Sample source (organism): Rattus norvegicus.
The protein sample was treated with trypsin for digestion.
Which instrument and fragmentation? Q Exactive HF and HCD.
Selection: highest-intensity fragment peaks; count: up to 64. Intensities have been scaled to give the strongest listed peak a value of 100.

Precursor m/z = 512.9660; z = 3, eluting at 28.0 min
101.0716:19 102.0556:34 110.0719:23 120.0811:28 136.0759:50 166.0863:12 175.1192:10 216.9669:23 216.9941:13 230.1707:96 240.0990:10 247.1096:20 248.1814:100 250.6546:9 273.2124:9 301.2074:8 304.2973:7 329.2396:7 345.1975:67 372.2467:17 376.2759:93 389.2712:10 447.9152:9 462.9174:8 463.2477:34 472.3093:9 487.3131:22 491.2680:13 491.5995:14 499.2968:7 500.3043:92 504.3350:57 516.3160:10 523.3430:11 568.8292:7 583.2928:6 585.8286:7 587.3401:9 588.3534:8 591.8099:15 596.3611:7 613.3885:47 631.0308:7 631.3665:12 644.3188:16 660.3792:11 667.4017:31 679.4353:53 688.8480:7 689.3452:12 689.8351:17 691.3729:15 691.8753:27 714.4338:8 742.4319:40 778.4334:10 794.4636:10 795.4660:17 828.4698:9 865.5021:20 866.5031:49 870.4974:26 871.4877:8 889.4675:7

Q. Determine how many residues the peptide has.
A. Length: 9 residues.

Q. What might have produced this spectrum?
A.
1. [TMT6plex]-AAQLEQYQK[TMT6plex] (prob. 0.99)

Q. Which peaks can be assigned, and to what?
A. 101.0716 imm. Q, 102.0556 imm. E, 136.0759 imm. Y, 230.1707 intact tag, 273.2124 a1, 301.2074 b1, 372.2467 b2, 376.2759 y1, 472.3093 a3, 487.3131 y2-NH3, 500.3043 b3, 504.3350 y2, 596.3611 b4-NH3, 613.3885 b4, 667.4017 y3, 714.4338 a5, 742.4319 b5, 778.4334 y4-NH3, 795.4660 y4, 870.4974 b6

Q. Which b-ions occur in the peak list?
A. b1, b2, b3, b4, b5 and b6.

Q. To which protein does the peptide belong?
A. Alpha-soluble NSF attachment protein (Napa, P54921), residues 172 to 180; number of other genes with the same peptide: 1.

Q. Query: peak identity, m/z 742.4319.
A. m/z 742.4319: b5, the first 5 residues (AAQLE), charge 1+.